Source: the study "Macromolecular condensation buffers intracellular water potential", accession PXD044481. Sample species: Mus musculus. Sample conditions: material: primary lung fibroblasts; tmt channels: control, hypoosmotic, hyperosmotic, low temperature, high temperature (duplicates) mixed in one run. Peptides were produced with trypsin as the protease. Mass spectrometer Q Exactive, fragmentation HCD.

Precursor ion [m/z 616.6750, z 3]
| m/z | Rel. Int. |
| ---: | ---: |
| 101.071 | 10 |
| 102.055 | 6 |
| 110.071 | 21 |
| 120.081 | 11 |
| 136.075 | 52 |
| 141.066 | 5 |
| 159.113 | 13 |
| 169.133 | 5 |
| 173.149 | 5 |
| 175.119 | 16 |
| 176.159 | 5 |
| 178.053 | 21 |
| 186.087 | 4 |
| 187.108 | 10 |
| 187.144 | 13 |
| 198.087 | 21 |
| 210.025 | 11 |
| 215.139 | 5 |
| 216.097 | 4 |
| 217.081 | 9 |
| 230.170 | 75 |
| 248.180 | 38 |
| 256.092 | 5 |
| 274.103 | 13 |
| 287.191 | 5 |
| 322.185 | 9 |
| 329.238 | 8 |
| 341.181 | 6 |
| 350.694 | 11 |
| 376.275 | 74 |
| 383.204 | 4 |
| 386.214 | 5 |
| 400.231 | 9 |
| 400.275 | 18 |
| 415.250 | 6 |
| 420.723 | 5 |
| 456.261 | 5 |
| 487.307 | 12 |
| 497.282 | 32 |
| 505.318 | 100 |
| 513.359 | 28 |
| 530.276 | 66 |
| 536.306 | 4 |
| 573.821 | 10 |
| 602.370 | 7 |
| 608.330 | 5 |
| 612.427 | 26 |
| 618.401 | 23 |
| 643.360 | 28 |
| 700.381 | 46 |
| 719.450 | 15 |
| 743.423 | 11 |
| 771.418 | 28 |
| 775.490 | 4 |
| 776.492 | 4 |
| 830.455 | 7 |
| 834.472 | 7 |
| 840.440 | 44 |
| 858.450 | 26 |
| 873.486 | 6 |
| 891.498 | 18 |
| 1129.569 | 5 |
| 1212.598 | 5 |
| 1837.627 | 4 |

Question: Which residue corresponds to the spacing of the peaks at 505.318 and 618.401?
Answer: The spacing comes out at 113.083. That corresponds to leucine or isoleucine (L/I), residue mass 113.084.

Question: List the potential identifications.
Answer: [+229.1629]-GQDLGASVGDTIEK[+229.1629] [high]

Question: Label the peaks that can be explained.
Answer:
ion	m/z
y1	376.275
y2	505.318
y3	618.401
y4	719.450
y5	834.472
y6	891.498
b1	287.191
b2	415.250
b3	530.276
b4	643.360
b5	700.381
b6	771.418
b7	858.450
b10	1129.569
y2-H2O	487.307
y6-H2O	873.486
b7-H2O	840.440
b11-H2O	1212.598
a6	743.423
a7	830.455
int SV-CO	159.113
int SV	187.108
int TI-CO	187.144
int GAS-H2O	198.087
int TI	215.139
int GAS	216.097
int DT	217.081
int GDT-H2O	256.092
int GDT	274.103
immonium Q	101.071
immonium E	102.055
cleaved tag	230.170

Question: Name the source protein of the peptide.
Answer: Purine nucleoside phosphorylase (Pnp2, Q9D8C9), residues 5 to 18.

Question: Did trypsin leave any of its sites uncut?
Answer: None present.

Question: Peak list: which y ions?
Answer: y1, y2, y3, y4, y5 and y6.